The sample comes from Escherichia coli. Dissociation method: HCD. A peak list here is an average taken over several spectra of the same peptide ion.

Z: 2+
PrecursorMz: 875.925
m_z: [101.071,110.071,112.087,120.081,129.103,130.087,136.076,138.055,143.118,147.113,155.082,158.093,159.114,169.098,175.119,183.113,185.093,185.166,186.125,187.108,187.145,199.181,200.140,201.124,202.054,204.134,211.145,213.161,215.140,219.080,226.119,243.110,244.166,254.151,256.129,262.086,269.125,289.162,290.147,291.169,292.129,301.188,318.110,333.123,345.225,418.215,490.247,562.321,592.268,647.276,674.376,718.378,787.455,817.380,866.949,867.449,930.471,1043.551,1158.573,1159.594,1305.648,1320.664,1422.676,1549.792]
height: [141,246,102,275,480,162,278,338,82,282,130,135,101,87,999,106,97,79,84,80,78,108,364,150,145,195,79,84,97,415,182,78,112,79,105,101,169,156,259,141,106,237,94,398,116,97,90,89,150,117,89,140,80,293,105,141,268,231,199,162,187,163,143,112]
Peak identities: 175.119 y1; 290.147 y2; 647.276 y5; 817.380 y7; 930.471 y8; 1043.551 y9; 1158.573 y10; 1305.648 y11; 219.080 b2; 333.123 b3; 158.093 y1-NH3; 155.082 b2-CH4SO; 269.125 b3-CH4SO; 101.071 imm Q; 112.087 imm R-NH3; 120.081 imm F; 1159.594 y10 M+1
Proposed peptide: AM[Oxidation]NLFDIIGINQDDR, secure, 99%
Formula: C74H119N21O26S | Theoretical neutral mass: 1749.8356 Da | Cleavages seen: 10 of 14 | From protein: RNA polymerase-associated protein RapA (rapA, P60240) | Residues: 719-733 | Order not fixed by the main ion series: A1-M2, G9-I10, N11-D13